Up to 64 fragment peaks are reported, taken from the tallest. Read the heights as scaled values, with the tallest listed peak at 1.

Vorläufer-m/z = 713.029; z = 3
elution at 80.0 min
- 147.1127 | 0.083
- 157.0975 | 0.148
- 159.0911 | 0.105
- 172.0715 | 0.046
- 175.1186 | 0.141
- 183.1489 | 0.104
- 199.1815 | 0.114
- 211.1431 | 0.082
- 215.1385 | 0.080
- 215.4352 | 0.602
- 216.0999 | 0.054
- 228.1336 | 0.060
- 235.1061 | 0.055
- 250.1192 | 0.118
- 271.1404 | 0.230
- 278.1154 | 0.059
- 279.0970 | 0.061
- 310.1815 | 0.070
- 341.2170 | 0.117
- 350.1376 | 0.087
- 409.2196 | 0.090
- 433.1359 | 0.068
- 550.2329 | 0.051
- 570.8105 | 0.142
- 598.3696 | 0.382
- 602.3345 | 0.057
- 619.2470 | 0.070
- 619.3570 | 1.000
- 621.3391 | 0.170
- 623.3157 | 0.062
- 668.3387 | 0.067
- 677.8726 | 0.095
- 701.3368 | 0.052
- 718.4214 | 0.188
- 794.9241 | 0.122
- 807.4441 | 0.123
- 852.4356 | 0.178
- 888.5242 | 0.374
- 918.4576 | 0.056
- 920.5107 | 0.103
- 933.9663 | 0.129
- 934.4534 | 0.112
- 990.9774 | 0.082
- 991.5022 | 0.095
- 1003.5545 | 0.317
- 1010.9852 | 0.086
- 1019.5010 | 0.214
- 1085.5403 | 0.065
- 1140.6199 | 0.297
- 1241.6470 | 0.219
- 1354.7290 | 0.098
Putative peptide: VGNYDYALTHDGLVPLSFR - 99%
PTMs: none | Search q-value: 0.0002 | Order not fixed by the main ion series: Y6-A7, G12-L13, P15-L16, S17-F18
Fragment matches:
157.0975 b2
172.0715 int. GN
175.1186 y1
183.1489 int. PL-28
211.1431 int. PL
215.1385 int. LT
235.1061 int. YA
271.1404 b3
279.0970 int. YD
310.1815 y5^2+
409.2196 y3
570.8105 y10^2+
602.3345 y5-17
619.3570 y5
621.3391 y11^2+
677.8726 y12^2+
701.3368 b13-18^2+
718.4214 y6
794.9241 y14^2+
852.4356 y15^2+
888.5242 y8
933.9663 y16^2+
990.9774 y17^2+
1003.5545 y9
1010.9852 y18-17^2+
1019.5010 y18^2+
1140.6199 y10
1241.6470 y11
1354.7290 y12

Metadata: Enzymatic digestion was performed using trypsin. The fragmentation method was HCD, and the measurements were made on Q Exactive HF-X.